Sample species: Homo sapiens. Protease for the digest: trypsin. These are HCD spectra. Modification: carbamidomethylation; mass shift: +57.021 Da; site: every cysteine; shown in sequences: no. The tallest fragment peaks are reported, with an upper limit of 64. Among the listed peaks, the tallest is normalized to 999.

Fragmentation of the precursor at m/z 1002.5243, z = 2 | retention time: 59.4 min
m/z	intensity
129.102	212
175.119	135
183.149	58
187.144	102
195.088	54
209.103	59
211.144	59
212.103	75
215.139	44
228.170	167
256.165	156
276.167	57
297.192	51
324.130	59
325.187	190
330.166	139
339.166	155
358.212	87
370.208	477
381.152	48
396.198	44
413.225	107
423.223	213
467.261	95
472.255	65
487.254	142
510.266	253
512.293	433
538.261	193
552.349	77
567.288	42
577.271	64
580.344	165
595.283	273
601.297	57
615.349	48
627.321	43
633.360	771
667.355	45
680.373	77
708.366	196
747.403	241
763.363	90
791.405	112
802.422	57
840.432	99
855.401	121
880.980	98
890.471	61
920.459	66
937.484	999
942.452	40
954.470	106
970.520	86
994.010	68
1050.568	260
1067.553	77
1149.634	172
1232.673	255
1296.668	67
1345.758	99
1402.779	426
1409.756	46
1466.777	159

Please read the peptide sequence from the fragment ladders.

The precursor at m/z 1002.5243 with charge 2+ has a neutral mass of 2003.034 Da.

y ions, from the C-terminus, starting at water plus a proton (19.018):
y1 175.119: +156.101 = R
y2 276.167: +101.048 = T
y3 413.225: +137.058 = H
y4 512.293: +99.068 = V
y5 627.321: +115.028 = D
y(n) 840.432: +213.111 = perhaps G + R, or N + V (order unknown)
y(n) 937.484: +97.052 = P
y(n) 1050.568: +113.084 = L/I
y(n) 1149.634: +99.066 = V
y(n) 1296.668: +147.034 = M(+15.99)
y(n) 1409.756: +113.088 = L/I
y(n) 1466.777: +57.021 = G
Remainder from the last y ion to MH+: 537.26 = an unassigned stretch

b-ion ladder, read starting at the N-terminus, from a single proton (1.007):
b2 215.139: +214.132 = perhaps L/I + T (order unknown)
b3 330.166: +115.027 = D
b5 538.261: +208.095 = perhaps A + H (order unknown)
b6 595.283: +57.022 = G
b7 708.366: +113.083 = L/I
b8 855.401: +147.035 = M(+15.99)
b9 954.470: +99.069 = V
b10 1067.553: +113.083 = L/I

So far the sequence reads {214.132}D{208.095}GLM(+15.99)VLP{213.111}DVHTR, with masses in place of the unread parts. Leu and Ile weigh the same, so both are written L.

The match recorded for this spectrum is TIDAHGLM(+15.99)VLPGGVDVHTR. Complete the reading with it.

TI weighs 214.132, for the gap of 214.132.
AH weighs 208.096, for the gap of 208.095.
GGV weighs 213.111, for the gap of 213.111.
Peptide mass: 2003.026 Da (calculated).

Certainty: firm, 99%
Fragment assignments: y1 (175.119), y2 (276.167), y3 (413.225), y4 (512.293), y5 (627.321), y8 (840.432), y9 (937.484), y10 (1050.568), y11 (1149.634), y12 (1296.668), y13 (1409.756), y14 (1466.777), y15++ (802.422), b2 (215.139), b3 (330.166), b5 (538.261), b6 (595.283), b7 (708.366), b8 (855.401), b9 (954.470), b10 (1067.553), y3-NH3 (396.198), y9-NH3 (920.459), y12-CH4SO (1232.673), y13-CH4SO (1345.758), y14-CH4SO (1402.779), b6-H2O (577.271), b8-CH4SO (791.405), b9-CH4SO (890.471), a2 (187.144), a5 (510.266), a6 (567.288), a7 (680.373), prec-CH4SO++ (970.520), prec-NH3++ (994.010), LP-CO internal (183.149), HG internal (195.088), AH internal (209.103), LP internal (211.144), PGG internal (212.103), DAH internal (324.130), LPGG internal (325.187), DAHG internal (381.152)